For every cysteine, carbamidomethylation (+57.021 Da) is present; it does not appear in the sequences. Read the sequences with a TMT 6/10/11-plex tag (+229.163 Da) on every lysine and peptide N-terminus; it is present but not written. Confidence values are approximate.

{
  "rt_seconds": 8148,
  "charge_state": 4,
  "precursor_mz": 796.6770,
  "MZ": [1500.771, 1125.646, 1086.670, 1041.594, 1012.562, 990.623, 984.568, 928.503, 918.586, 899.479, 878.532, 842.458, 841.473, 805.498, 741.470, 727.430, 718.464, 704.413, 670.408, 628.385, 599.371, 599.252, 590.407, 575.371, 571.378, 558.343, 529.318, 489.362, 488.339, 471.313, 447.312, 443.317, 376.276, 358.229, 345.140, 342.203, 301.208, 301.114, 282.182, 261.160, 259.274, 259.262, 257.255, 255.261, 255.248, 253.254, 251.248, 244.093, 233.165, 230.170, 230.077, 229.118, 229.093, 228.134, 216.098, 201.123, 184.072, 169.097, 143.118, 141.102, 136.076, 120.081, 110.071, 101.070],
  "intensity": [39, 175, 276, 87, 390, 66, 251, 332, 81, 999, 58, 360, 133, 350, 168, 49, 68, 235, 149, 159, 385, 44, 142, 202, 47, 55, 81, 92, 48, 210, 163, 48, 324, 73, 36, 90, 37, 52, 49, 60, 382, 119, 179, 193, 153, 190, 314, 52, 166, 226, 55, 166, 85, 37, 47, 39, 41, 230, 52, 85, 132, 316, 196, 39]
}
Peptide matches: {"AGLQAGDGILFINNANTDQLSHEQAK": "confident"}
Cleavages seen: 17 of 25
Stretches of unproven order: F11-Q19
What each peak is: Q immonium (101.070); H immonium (110.071); F immonium (120.081); internal-LS (201.123); internal-NT (216.098); internal-IN (228.134); internal-NN (229.093); internal-GDG (230.077); cleaved tag (230.170); internal-LF-CO (233.165); internal-DQ (244.093); internal-LF (261.160); internal-AGDG (301.114); b1 (301.208); internal-TDQ (345.140); b2 (358.229); y1 (376.276); a3 (443.317); y2 (447.312); b3 (471.313); y3-NH3 (558.343); a4 (571.378); y3 (575.371); b4 (599.371); b5 (670.408); y4 (704.413); b6 (727.430); y5 (841.473); b7 (842.458); b8 (899.479); y6 (928.503); a9 (984.568); b9 (1012.562); y7 (1041.594); b10 (1125.646)

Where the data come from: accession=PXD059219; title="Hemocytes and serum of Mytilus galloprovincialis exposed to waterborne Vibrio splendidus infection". The origin of the sample is Mytilus galloprovincialis. The sample: run type: fraction series; material: hemocytes; tmt mix: 5 control and 5 Vibrio splendidus infected pools; fraction: high pH fraction 5. The sample was digested using trypsin. Data acquired on LTQ Orbitrap Elite.